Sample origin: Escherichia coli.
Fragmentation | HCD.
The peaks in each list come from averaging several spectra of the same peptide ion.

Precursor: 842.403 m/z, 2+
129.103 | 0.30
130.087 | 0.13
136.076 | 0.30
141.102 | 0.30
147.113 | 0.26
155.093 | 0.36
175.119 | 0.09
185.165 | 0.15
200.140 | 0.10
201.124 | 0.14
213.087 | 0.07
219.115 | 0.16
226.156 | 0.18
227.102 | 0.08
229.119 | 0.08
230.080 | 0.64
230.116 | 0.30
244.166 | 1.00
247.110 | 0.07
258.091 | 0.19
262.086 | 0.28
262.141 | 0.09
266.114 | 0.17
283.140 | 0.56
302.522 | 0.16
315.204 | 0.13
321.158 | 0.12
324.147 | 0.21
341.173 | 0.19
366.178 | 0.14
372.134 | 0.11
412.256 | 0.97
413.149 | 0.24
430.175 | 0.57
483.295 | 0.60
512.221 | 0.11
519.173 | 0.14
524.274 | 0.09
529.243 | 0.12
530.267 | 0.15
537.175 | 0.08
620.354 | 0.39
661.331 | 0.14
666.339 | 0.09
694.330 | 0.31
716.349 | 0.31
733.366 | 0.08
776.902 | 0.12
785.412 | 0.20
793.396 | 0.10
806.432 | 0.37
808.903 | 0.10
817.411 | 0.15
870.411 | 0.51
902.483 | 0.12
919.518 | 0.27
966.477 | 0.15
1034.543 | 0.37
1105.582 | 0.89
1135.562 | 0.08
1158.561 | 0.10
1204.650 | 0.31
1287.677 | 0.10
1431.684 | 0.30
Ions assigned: y1 (147.113), y2 (244.166), y3 (315.204), y4 (412.256), y5 (483.295), y6 (620.354), y7 (806.432), y8 (919.518), y9 (1034.543), y10 (1105.582), y11 (1204.650), y13^2 (733.366), y1-H2O (129.103), y1-NH3 (130.087), y2-H2O (226.156), y8-NH3 (902.483), y12-CH4SO (1287.677)
Candidate: C[+15.9949]VNM[+15.9949]VADLWHAPAPK [secure]
Mods: oxidation on C1 and oxidation on M4 | Calculated monoisotopic mass: 1682.7909 Da | Share of listed intensity explained: 41% | Residues the ladder does not order: C1-V2, N3-M4